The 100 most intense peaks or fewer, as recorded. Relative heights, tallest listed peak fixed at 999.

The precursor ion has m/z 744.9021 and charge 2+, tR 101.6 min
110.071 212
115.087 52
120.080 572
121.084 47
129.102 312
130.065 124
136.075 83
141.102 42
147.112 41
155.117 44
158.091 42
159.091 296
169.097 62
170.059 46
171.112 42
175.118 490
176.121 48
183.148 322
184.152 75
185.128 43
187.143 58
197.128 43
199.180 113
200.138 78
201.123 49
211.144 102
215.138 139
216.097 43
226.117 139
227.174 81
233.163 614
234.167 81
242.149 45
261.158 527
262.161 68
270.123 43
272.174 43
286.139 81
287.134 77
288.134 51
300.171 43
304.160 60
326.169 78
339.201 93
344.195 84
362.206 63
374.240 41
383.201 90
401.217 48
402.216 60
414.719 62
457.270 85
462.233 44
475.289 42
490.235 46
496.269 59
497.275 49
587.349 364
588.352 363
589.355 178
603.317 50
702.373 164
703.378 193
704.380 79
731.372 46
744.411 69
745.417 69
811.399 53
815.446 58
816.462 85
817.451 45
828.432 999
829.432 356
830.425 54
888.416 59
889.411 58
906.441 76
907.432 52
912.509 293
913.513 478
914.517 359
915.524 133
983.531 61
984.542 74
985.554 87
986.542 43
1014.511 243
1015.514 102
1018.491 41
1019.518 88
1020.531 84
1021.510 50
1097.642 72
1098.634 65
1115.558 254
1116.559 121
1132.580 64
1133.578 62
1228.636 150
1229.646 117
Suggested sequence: LFLTWPQLWER (near certain, 99%)
Modifications: none
Molecular formula: C74H105N17O16
Monoisotopic mass: 1487.7925 Da
Mass error: -1.9 ppm
Matched intensity: 50%
Backbone bonds with an ion: 9 of 10
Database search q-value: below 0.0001
Protein match: Transcription-repair-coupling factor (mfd, A0A0K2GJ73)
Location: 319-329
Organism: Nitrospira moscoviensis
Precursor neutral mass: 1487.790 Da
Residues whose order the peaks leave open: L1-F2
Ions assigned:
y1	175.12
y2	304.16
y3	490.24
y4	603.32
y5	731.37
y6	828.43
y6++	414.72
y7	1014.51
y8	1115.56
y9	1228.64
b2	261.16
b3	374.24
b4	475.29
y1-NH3	158.09
y2-NH3	287.13
y6-NH3	811.40
a2	233.16
int. LT-CO	187.14
int. LT-H2O	197.13
int. LT	215.14
int. PQ	226.12
int. QL	242.15
int. TW-H2O	270.12
int. LW-CO	272.17
int. TW	288.13
int. LW	300.17
int. PQL	339.20
int. FLT-H2O	344.20
int. FLT	362.21
int. LTW	401.22
Imm-F	120.08
Imm-W	159.09
Imm-F iso1	121.08
y1 iso1	176.12
a2 iso1	234.17
b2 iso1	262.16
y6 iso1	829.43
y7 iso1	1015.51
y8 iso1	1116.56
y9 iso1	1229.65

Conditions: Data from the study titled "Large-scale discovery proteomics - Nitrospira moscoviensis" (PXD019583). The sample originates from Nitrospira moscoviensis. Sample conditions: run type: fraction series; strain: M-1; genome: NZ_CP011801.1; material: cells; medium: NOB mineral salts medium with nitrite; setting: membrane bioreactor, steady state; extract: soluble protein fraction, high pH reversed-phase fractionated; fraction: high pH fraction 8. Enzyme used for proteolysis: trypsin. The mass spectrometer was Q Exactive.